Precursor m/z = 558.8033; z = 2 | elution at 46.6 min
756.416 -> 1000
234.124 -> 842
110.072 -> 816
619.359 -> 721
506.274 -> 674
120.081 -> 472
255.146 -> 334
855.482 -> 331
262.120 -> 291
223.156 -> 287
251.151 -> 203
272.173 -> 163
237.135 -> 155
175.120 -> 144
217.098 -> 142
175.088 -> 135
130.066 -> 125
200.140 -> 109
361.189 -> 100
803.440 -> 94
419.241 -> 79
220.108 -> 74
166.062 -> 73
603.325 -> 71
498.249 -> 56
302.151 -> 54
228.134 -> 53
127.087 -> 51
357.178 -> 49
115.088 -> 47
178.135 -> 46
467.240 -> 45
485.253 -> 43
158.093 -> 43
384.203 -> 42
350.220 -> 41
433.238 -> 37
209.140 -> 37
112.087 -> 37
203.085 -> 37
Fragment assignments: 175.120 = y1 | 272.173 = y2 | 419.241 = y3 | 506.274 = y4 | 619.359 = y5 | 756.416 = y6 | 855.482 = y7 | 262.120 = b2 | 361.189 = b3 | 498.249 = b4 | 158.093 = y1-NH3 | 255.146 = y2-NH3 | 234.124 = a2 | 209.140 = internal-VH-CO | 223.156 = internal-HI-CO | 237.135 = internal-VH | 251.151 = internal-HI | 350.220 = internal-VHI | 384.203 = internal-FVH | 485.253 = internal-HISF | 110.072 = Imm-H | 112.087 = Imm-R-NH3 | 120.081 = Imm-F
Candidate: NFVHISFPR (99%)
Formula: C53H77N15O12
Monoisotopic mass: 1115.5876 Da
Precursor error: +4.0 ppm
Matched intensity: 85%
Backbone bonds with an ion: 7 of 8

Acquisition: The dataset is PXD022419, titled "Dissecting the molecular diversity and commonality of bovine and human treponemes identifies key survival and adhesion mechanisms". Sample conditions: material: cell pellet. Digestion protease: trypsin. The spectra were recorded on Q Exactive.